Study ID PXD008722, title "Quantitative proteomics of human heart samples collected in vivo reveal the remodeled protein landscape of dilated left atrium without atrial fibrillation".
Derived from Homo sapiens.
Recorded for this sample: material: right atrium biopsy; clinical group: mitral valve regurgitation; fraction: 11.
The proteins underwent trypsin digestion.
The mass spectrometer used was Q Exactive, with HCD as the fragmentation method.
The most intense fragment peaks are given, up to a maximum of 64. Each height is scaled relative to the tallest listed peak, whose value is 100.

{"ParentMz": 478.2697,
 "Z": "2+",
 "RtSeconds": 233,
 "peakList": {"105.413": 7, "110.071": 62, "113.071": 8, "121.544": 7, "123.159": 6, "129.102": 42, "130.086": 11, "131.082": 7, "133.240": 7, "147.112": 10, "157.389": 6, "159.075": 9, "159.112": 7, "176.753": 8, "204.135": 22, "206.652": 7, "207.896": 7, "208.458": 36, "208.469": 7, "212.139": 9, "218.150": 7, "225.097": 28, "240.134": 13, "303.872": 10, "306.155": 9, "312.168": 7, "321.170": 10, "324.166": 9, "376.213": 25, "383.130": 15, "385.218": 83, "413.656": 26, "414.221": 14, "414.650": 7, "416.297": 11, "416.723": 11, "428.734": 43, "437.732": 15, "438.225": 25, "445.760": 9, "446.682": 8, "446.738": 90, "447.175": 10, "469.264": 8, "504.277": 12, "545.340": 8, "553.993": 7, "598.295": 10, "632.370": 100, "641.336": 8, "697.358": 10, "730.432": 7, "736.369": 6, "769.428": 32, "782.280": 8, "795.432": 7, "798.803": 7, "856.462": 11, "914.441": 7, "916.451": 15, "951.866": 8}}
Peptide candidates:
1. VSHSELRK | near certain, 99%
Modifications: none | Precursor error: +0.2 ppm | Intensity explained: 48% | Cleavages seen: 6 of 7 | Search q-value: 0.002 | Taxon: Homo sapiens | Observed mass: 954.525 Da | Order taken from the database: L6-R7
Matched peaks: y1 147.112, y3 416.297, y4 545.340, y5 632.370, y6 769.428, y6 2+ 385.218, y7 856.462, y7 2+ 428.734, b3 324.166, y1-H2O 129.102, y1-NH3 130.086, y6-H2O 2+ 376.213, b3-H2O 306.155, a2 159.112, parent-H2O 2+ 469.264, internal-SH 225.097, Imm-H 110.071